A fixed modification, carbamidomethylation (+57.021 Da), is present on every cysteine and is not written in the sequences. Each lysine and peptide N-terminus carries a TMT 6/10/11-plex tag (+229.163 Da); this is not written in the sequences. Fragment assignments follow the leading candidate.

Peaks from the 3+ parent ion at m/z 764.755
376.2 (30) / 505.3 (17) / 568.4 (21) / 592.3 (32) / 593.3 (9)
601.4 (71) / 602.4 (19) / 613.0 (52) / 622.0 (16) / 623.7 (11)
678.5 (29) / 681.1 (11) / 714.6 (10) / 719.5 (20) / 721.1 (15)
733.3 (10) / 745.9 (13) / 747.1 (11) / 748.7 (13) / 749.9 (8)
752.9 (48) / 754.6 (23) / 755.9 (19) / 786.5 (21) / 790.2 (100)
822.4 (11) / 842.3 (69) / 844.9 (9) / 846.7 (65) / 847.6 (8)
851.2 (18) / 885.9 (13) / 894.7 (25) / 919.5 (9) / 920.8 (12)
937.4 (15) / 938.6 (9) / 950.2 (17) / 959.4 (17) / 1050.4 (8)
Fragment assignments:
mz,ion
376.2,y1
505.3,y2
592.3,y3
593.3,y3 iso1
613.0,b10-H2O^2
622.0,b10^2
678.5,b11^2
786.5,b13^2
822.4,y5
842.3,b14-H2O^2
851.2,b14^2
894.7,b15^2
937.4,y6
959.4,b16^2
1050.4,y7
Plausible peptides:
1. VLLLDEATSALDTESEK	90%
Modified residues: only the fixed ones | Intensity explained: 40% | Backbone bonds with an ion: 7 of 16 | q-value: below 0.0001 | Order not fixed by the main ion series: V1-A10

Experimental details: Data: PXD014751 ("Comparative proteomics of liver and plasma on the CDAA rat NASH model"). Sample source (organism): Rattus norvegicus. Experimental condition: strain: Han Wistar (RjHan:WI); time: 12 weeks on diet; diet: CDAA and CSAA animals mixed in one TMT plex. Digestion was done with trypsin. Precursors were fragmented using CID; instrument: Orbitrap Fusion Lumos. Fragment m/z values are accurate only to about 0.5.